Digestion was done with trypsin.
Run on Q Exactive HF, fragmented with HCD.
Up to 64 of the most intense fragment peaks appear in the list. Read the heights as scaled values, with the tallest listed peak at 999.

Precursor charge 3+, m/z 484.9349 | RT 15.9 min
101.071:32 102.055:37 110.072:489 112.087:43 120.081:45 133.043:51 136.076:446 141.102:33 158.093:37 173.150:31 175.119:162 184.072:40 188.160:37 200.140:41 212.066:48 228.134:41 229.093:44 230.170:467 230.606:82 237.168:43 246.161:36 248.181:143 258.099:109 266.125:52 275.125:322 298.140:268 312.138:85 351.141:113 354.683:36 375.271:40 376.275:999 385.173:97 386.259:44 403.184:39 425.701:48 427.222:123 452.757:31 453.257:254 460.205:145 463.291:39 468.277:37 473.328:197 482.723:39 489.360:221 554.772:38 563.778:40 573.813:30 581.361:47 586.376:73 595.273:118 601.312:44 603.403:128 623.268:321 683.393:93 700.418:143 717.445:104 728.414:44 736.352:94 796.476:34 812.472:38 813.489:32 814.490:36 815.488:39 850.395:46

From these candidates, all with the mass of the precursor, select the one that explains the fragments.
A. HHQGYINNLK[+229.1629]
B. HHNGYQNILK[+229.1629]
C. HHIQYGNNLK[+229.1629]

A fits best. Totals of matched b and y ions: 14 for A, 4 for B and 9 for C.

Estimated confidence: confident, 99%
Ions assigned:
- 376.275: y1
- 489.360: y2
- 603.403: y3
- 717.445: y4
- 275.125: b2
- 403.184: b3
- 460.205: b4
- 230.606: b4^2
- 623.268: b5
- 312.138: b5^2
- 736.352: b6
- 850.395: b7
- 425.701: b7^2
- 482.723: b8^2
- 586.376: y3-NH3
- 700.418: y4-NH3
- 385.173: b3-H2O
- 595.273: a5
- 200.140: internal IN-CO
- 228.134: internal IN
- 229.093: internal NN
- 266.125: internal HQ
- 101.071: imm(Q)
- 110.072: imm(H)
- 136.076: imm(Y)
- 230.170: whole tag